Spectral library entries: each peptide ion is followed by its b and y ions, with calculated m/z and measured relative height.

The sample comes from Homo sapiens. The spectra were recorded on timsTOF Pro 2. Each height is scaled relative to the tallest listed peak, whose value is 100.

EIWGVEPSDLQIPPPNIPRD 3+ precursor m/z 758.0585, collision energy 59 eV
- 387.199; I=68 [y3]
- 404.719; I=40 [y7++]
- 453.246; I=100 [y8++]
- 486.235; I=33 [b4]
- 500.283; I=24 [y4]
- 585.303; I=21 [b5]
- 614.326; I=11 [y5]
- 711.378; I=59 [y6]
- 714.346; I=28 [b6]
- 731.388; I=26 [y13++]
- 808.431; I=31 [y7]
- 905.484; I=82 [y8]
- 1013.457; I=33 [b9]
- 1018.568; I=28 [y9]
- 1126.542; I=5 [b10]
- 1146.627; I=33 [y10]
- 1254.600; I=12 [b11]
- 1259.711; I=11 [y11]
- 1558.822; I=23 [y14]

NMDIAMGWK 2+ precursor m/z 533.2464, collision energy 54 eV
- 246.091; I=28 [b2]
- 333.192; I=41 [y2]
- 361.118; I=48 [b3]
- 390.214; I=100 [y3]
- 521.254; I=47 [y4]
- 592.291; I=56 [y5]
- 705.375; I=27 [y6]
- 733.301; I=32 [b7]
- 820.402; I=60 [y7]
- 951.443; I=28 [y8]

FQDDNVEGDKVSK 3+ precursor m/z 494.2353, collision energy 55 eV
- 234.145; I=93 [y2]
- 276.134; I=49 [b2]
- 333.213; I=60 [y3]
- 391.161; I=45 [b3]
- 506.188; I=31 [b4]
- 576.335; I=53 [y5]
- 620.231; I=86 [b5]
- 633.357; I=100 [y6]
- 762.399; I=50 [y7]

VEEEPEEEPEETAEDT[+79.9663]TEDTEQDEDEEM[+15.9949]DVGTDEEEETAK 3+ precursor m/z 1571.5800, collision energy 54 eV
- 147.113; I=100 [y1]
- 218.150; I=38 [y2]
- 229.118; I=40 [b2]
- 319.198; I=33 [y3]
- 358.161; I=36 [b3]
- 448.240; I=30 [y4]
- 475.701; I=29 [y8++]
- 487.203; I=26 [b4]
- 577.283; I=27 [y5]
- 584.256; I=31 [b5]
- 706.325; I=25 [y6]
- 713.299; I=28 [b6]
- 835.368; I=19 [y7]
- 842.341; I=54 [b7]
- 950.395; I=25 [y8]
- 971.384; I=54 [b8]
- 1068.437; I=23 [b9]
- 1197.479; I=24 [b10]
- 1280.480; I=11 [y22++]
- 1322.559; I=19 [y12]
- 1326.522; I=22 [b11]
- 1427.570; I=14 [b12]
- 1498.607; I=14 [b13]
- 1627.649; I=10 [b14]
- 1643.585; I=24 [y28++]
- 1742.676; I=15 [b15]
- 1823.152; I=24 [y31++]
- 1842.707; I=16 [y16]
- 1923.690; I=17 [b16]

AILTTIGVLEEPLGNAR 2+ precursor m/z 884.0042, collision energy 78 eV
- 175.119; I=36 [y1]
- 185.128; I=25 [b2]
- 246.156; I=34 [y2]
- 298.213; I=37 [b3]
- 360.199; I=25 [y3]
- 399.260; I=5 [b4]
- 417.220; I=30 [y4]
- 500.308; I=34 [b5]
- 627.357; I=100 [y6]
- 670.413; I=13 [b7]
- 756.400; I=20 [y7]
- 885.442; I=76 [y8]
- 998.527; I=58 [y9]
- 1097.595; I=43 [y10]
- 1154.616; I=47 [y11]
- 1267.700; I=39 [y12]
- 1368.748; I=19 [y13]
- 1469.796; I=18 [y14]
- 1582.880; I=10 [y15]

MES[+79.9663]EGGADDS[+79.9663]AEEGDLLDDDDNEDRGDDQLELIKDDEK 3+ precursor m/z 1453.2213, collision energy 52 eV
- 147.113; I=38 [y1]
- 276.155; I=31 [y2]
- 391.182; I=40 [y3]
- 428.089; I=25 [b3]
- 506.209; I=32 [y4]
- 557.131; I=19 [b4]
- 614.153; I=20 [b5]
- 634.304; I=100 [y5]
- 671.174; I=20 [b6]
- 673.346; I=50 [y11++]
- 742.211; I=22 [b7]
- 747.388; I=22 [y6]
- 837.421; I=27 [y14++]
- 857.238; I=21 [b8]
- 860.472; I=38 [y7]
- 894.934; I=36 [y15++]
- 959.455; I=39 [y16++]
- 972.265; I=39 [b9]
- 989.515; I=8 [y8]
- 1016.477; I=40 [y17++]
- 1073.990; I=21 [y18++]
- 1102.599; I=17 [y9]
- 1131.504; I=25 [y19++]
- 1189.017; I=14 [y20++]
- 1210.301; I=18 [b11]
- 1230.658; I=23 [y10]
- 1246.531; I=32 [y21++]
- 1303.073; I=31 [y22++]
- 1339.343; I=30 [b12]
- 1345.685; I=18 [y11]
- 1359.615; I=36 [y23++]
- 1417.128; I=25 [y24++]
- 1445.639; I=24 [y25++]
- 1449.476; I=4 [b26++]
- 1460.712; I=5 [y12]
- 1468.386; I=32 [b13]
- 1506.990; I=20 [b27++]
- 1510.160; I=31 [y26++]
- 1517.733; I=27 [y13]
- 1564.503; I=23 [b28++]
- 1574.682; I=12 [y27++]
- 1610.200; I=27 [y28++]
- 1628.532; I=4 [b29++]
- 1640.434; I=8 [b15]
- 1673.834; I=12 [y14]
- 1693.699; I=11 [y29++]
- 1751.213; I=13 [y30++]
- 1753.518; I=16 [b16]
- 1788.861; I=12 [y15]
- 1808.726; I=24 [y31++]
- 1844.245; I=12 [y32++]
- 1862.680; I=23 [b33++]
- 1866.602; I=24 [b17]
- 1872.756; I=21 [y33++]
- 1901.266; I=37 [y34++]
- 1917.904; I=17 [y16]
- 1965.788; I=10 [y35++]
- 1981.629; I=9 [b18]

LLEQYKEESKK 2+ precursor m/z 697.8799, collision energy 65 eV
- 227.175; I=85 [b2]
- 275.208; I=87 [y2]
- 356.218; I=41 [b3]
- 362.240; I=82 [y3]
- 484.277; I=36 [b4]
- 491.282; I=78 [y4]
- 620.325; I=100 [y5]
- 647.340; I=31 [b5]
- 748.420; I=92 [y6]
- 775.435; I=12 [b6]
- 904.477; I=42 [b7]
- 911.483; I=79 [y7]
- 1033.520; I=26 [b8]
- 1039.542; I=48 [y8]
- 1120.552; I=22 [b9]
- 1168.584; I=77 [y9]
- 1248.647; I=8 [b10]
- 1281.668; I=41 [y10]

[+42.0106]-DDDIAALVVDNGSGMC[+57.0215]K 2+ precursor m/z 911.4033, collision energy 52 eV
- 147.113; I=74 [y1]
- 158.045; I=96 [b1]
- 273.072; I=55 [b2]
- 307.143; I=41 [y2]
- 388.099; I=66 [b3]
- 438.184; I=33 [y3]
- 495.205; I=28 [y4]
- 501.183; I=100 [b4]
- 572.220; I=34 [b5]
- 582.237; I=17 [y5]
- 639.259; I=23 [y6]
- 753.302; I=16 [y7]
- 868.329; I=9 [y8]
- 967.397; I=10 [y9]

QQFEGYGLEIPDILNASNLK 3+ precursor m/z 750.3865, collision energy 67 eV
- 260.197; I=53 [y2]
- 374.240; I=89 [y3]
- 404.193; I=67 [b3]
- 461.272; I=68 [y4]
- 494.277; I=67 [y9++]
- 532.309; I=32 [y5]
- 533.235; I=54 [b4]
- 542.803; I=68 [y10++]
- 590.257; I=54 [b5]
- 599.346; I=54 [y11++]
- 646.352; I=100 [y6]
- 753.320; I=82 [b6]
- 759.436; I=50 [y7]
- 810.342; I=48 [b7]
- 858.962; I=53 [y16++]
- 872.520; I=20 [y8]
- 923.426; I=35 [b8]
- 923.483; I=31 [y17++]
- 987.547; I=79 [y9]
- 1052.468; I=38 [b9]
- 1084.600; I=60 [y10]
- 1165.552; I=19 [b10]
- 1197.684; I=42 [y11]